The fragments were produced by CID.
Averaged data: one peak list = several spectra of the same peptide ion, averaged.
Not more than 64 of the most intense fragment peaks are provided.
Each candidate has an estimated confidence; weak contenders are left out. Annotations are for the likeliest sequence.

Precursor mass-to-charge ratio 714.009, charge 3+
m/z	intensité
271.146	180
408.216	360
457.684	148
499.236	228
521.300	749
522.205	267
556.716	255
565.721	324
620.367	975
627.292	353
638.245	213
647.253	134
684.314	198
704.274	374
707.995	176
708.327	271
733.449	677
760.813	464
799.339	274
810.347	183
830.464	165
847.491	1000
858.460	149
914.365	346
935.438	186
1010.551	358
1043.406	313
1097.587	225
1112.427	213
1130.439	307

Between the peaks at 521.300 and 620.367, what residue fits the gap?
Subtraction gives 99.067, which matches the residue mass of valine (V) (99.068).

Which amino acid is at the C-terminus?
Lysine, symbol K.

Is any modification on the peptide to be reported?
No reportable modification.

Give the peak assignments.
408.216 y3 +NFK; 521.300 y4 +L; 620.367 y5 +V; 733.449 y6 +L; 847.491 y7 +N; 1010.551 y8 +Y; 1097.587 y9 +S; 271.146 b2 +NR; 499.236 b4 +PM; 627.292 b5 +Q; 684.314 b6 +G; 799.339 b7 +D; 914.365 b8 +D; 457.684 b8 2+; 1043.406 b9 +E; 522.205 b9 2+; 1130.439 b10 +S; 565.721 b10 2+; 647.253 b11 2+ +Y; 704.274 b12 2+ +N; 760.813 b13 2+ +L; 810.347 b14 2+ +V; 830.464 y7-NH3; 1112.427 b10-H2O; 556.716 b10-H2O 2+; 638.245 b11-H2O 2+; 707.995 precursor-H2O 3+; 708.327 precursor-NH3 3+

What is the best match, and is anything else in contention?
NRPMQGDDESYNLVLNFK - very strong, 99%

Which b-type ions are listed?
b2, b4, b5, b6, b7, b8, b9, b10, b11, b12, b13 and b14.

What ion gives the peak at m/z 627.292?
m/z 627.292 corresponds to b5, i.e. the first 5 residues (NRPMQ), charge 1+.

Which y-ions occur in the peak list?
y3, y4, y5, y6, y7, y8 and y9.